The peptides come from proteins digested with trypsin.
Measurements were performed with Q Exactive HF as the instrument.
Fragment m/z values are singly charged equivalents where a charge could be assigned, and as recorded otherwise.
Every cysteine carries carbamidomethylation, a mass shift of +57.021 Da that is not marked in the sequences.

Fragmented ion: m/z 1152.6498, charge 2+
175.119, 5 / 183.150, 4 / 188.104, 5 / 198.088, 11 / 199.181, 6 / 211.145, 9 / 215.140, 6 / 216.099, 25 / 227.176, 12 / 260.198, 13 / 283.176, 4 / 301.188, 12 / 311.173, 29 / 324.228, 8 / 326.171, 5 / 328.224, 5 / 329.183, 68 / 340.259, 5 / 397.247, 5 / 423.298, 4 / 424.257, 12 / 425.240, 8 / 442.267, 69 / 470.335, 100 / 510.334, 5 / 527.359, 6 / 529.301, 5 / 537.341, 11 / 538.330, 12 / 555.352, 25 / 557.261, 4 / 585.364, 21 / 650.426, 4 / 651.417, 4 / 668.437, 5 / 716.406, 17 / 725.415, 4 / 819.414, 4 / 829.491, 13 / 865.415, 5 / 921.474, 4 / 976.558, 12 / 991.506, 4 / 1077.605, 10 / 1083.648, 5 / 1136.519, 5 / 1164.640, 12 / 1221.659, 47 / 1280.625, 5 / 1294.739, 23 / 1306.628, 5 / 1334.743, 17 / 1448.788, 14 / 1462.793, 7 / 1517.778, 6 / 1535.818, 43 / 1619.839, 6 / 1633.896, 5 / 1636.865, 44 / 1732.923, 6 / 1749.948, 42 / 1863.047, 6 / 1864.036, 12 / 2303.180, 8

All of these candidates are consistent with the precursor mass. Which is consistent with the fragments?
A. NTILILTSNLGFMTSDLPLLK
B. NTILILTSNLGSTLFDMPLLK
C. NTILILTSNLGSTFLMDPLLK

Answer: C
How many b and y ions match? 16 for A, 19 for B and 21 for C.

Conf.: 99%
Annotation: 183.150 (internal PL-CO), 188.104 (a(2)), 198.088 (b(2)-H2O), 199.181 (internal IL-CO), 211.145 (internal PL), 215.140 (internal TI), 216.099 (b(2)), 227.176 (internal IL), 260.198 (y(2)), 301.188 (a(3)), 311.173 (b(3)-H2O), 324.228 (internal PLL), 326.171 (internal DPL), 328.224 (internal TIL), 329.183 (b(3)), 340.259 (internal ILI), 424.257 (b(4)-H2O), 425.240 (b(4)-NH3), 442.267 (b(4)), 470.335 (y(4)), 527.359 (a(5)), 537.341 (b(5)-H2O), 538.330 (b(5)-NH3), 555.352 (b(5)), 585.364 (y(5)), 650.426 (b(6)-H2O), 668.437 (b(6)), 716.406 (y(6)), 829.491 (y(7)), 976.558 (y(8)), 1077.605 (y(9)), 1083.648 (b(10)), 1164.640 (y(10)), 1221.659 (y(11)), 1334.743 (y(12)), 1448.788 (y(13)), 1535.818 (y(14)), 1619.839 (y(15)-NH3), 1636.865 (y(15)), 1732.923 (y(16)-NH3), 1749.948 (y(16)), 1863.047 (y(17)), 1864.036 (y(17) M+1)